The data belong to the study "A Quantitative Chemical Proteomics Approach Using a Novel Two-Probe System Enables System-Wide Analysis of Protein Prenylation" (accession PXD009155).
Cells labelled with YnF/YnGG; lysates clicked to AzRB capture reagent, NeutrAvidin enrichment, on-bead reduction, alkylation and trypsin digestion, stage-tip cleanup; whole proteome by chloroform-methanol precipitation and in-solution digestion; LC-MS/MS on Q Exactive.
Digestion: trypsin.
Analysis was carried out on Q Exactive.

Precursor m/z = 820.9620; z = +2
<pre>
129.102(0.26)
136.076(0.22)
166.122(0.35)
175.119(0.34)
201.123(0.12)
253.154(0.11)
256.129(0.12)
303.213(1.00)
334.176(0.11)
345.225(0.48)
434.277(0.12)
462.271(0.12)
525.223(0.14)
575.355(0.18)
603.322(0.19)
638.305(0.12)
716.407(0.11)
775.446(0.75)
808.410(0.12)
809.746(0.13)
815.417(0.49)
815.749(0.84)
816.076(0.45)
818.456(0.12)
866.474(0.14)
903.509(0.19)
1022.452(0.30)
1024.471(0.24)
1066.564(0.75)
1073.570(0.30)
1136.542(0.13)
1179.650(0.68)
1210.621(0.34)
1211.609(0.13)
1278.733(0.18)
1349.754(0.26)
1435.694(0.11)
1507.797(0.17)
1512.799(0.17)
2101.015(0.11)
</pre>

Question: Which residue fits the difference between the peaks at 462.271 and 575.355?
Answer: For a gap of 113.084, the match is leucine or isoleucine (L/I), with residue mass 113.084.

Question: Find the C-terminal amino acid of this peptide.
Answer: R, that is, arginine.

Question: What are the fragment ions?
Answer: {"y1": 175.12, "y2": 303.21, "y6": 775.45, "y7": 903.51, "y8": 1066.56, "y9": 1179.65, "y11": 1349.75, "b4": 462.27, "b5": 575.36, "b7": 866.47, "a4": 434.28, "int. YAV": 334.18, "imm Y": 136.08}

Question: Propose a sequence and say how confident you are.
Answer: KYAVLYQPLFDKR, 0.99

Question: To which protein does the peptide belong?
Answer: Nucleosome assembly protein 1-like 1 (NAP1L1, P55209, Homo sapiens), residues 105 to 117 (shared; other genes: 1).

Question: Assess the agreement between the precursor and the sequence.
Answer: Compared with the calculated m/z (820.9616), the error amounts to +0.5 ppm.

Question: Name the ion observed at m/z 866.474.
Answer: m/z 866.474, ion b7, the first 7 residues (KYAVLYQ), charge 1+.

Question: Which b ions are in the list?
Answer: b4, b5 and b7.